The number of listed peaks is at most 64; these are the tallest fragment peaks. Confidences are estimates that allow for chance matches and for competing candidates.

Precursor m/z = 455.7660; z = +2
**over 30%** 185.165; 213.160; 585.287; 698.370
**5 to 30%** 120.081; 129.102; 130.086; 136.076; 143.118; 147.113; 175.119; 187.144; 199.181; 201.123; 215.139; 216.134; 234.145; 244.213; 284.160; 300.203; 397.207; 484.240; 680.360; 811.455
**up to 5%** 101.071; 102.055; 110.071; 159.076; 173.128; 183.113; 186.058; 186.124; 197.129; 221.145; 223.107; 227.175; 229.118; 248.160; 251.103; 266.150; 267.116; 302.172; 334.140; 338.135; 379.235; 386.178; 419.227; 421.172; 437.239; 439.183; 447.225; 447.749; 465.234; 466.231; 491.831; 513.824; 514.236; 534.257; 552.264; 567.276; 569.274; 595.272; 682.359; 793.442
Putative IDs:
  VLLTSYSK: 99%
Formula: C42H71N9O13; Calculated mass: 909.5171 Da; Error: +0.3 ppm; Intensity explained: 78%; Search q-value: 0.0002; From protein: Dolichyl-diphosphooligosaccharide--protein glycosyltransferase subunit OST2 (EHI_103780, C4LVM0); Position in protein: 23-30; Taxon: Entamoeba histolytica; Measured neutral mass: 909.517 Da; Residues whose order the peaks leave open: none
Annotation: [(129.102, "y1-H2O"), (130.086, "y1-NH3"), (136.076, "imm(Y)"), (147.113, "y1"), (185.165, "a2"), (187.144, "internal-LT-CO"), (197.129, "internal-LT-H2O"), (199.181, "internal-LL-CO"), (213.160, "b2"), (215.139, "internal-LT"), (216.134, "y2-H2O"), (223.107, "internal-SY-CO"), (227.175, "internal-LL"), (234.145, "y2"), (251.103, "internal-SY"), (284.160, "internal-LTS-H2O"), (302.172, "internal-LTS"), (338.135, "internal-SYS"), (397.207, "y3"), (439.183, "internal-TSYS"), (465.234, "internal-LTSY"), (466.231, "y4-H2O"), (484.240, "y4"), (567.276, "y5-H2O"), (585.287, "y5"), (680.360, "y6-H2O"), (698.370, "y6"), (793.442, "y7-H2O"), (811.455, "y7")]

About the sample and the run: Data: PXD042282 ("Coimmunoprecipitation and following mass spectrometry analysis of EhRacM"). The sample was obtained from Entamoeba histolytica HM-1:IMSS. Experimental condition: strain: HM-1:IMSS; material: trophozoites; genotype: empty vector (pEhEx-HA mock); treatment: DSP crosslinking; medium: BIS medium; extract: anti-HA co-immunoprecipitation eluate. Proteolysis was carried out with trypsin. Source instrument: Orbitrap Fusion Lumos.